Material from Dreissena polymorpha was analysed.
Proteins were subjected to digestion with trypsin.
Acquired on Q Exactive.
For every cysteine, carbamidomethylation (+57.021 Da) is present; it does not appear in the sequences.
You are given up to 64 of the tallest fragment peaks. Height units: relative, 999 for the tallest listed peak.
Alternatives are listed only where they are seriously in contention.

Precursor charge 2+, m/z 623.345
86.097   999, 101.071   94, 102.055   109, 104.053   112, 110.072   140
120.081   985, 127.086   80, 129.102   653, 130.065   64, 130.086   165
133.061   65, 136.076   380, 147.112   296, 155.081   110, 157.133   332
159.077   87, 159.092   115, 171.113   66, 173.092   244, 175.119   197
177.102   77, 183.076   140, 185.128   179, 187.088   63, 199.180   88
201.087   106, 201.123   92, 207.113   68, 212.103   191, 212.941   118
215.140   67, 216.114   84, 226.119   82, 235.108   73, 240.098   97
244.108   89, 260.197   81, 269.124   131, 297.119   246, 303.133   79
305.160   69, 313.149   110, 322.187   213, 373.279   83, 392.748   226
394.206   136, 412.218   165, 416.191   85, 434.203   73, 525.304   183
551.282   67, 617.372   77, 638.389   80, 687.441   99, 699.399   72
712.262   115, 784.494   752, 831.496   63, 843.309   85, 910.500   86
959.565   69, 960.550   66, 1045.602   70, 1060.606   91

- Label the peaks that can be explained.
  147.112: y_1 +K, 260.197: y_2 +L, 373.279: y_3 +I, 687.441: y_7, 784.494: y_8 +P, 392.748: y_8^2, 1045.602: y_11 +GGF, 201.087: b_2 +EA, 129.102: y_1-H2O, 130.086: y_1-NH3, 183.076: b_2-H2O, 240.098: b_3-H2O, 297.119: b_4-H2O, 102.055: a_1, 173.092: a_2, 127.086: int PG-CO, 155.081: int PG, 159.077: int AS, 226.119: int PGA, 313.149: int PGAS, 412.218: int PGASV, 525.304: int PGASVI, 86.097: imm. L/I, 120.081: imm. F

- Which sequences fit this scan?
  EAGGFPGASVILK
Confidence: 99%

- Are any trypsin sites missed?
  No.

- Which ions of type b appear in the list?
  b2.